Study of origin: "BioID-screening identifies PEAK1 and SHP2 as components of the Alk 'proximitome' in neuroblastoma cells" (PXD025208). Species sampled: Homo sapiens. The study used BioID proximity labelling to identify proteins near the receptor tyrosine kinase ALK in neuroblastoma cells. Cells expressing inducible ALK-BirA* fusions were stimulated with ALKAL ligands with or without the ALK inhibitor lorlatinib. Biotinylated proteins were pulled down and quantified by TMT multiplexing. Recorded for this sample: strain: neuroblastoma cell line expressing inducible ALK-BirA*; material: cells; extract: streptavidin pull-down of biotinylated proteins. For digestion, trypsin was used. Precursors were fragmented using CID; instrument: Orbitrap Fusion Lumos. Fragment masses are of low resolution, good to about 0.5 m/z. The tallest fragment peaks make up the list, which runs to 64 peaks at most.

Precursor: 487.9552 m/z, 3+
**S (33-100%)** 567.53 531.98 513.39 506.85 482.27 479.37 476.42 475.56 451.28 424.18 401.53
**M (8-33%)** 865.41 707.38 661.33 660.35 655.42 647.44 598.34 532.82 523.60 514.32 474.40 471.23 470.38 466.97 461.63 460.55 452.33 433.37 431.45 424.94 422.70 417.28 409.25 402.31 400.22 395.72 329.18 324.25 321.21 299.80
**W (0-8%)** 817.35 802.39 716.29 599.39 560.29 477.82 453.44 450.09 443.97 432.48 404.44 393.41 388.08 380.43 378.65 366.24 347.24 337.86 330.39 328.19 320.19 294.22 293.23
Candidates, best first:
* [+304.2071]-ALANQFLAPGR - almost certain
Mods: a TMTpro tag on the N-terminus | Precursor error: +0.9 ppm | Intensity explained: 33% | Bonds covered: 5 of 10 | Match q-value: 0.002 | Protein: Vesicle transport protein USE1 (USE1, Q9NZ43) | Location: 84-94 | Taxon: Homo sapiens
Annotated peaks: 475.56 b6^2, 513.39 y5, 482.27 precursor-H2O^3, 531.98 b7^2, 401.53 b5^2, 567.53 b8^2, 400.22 y4, 329.18 y3, 514.32 y5 isotope, 660.35 y6, 560.29 b3, 802.39 b5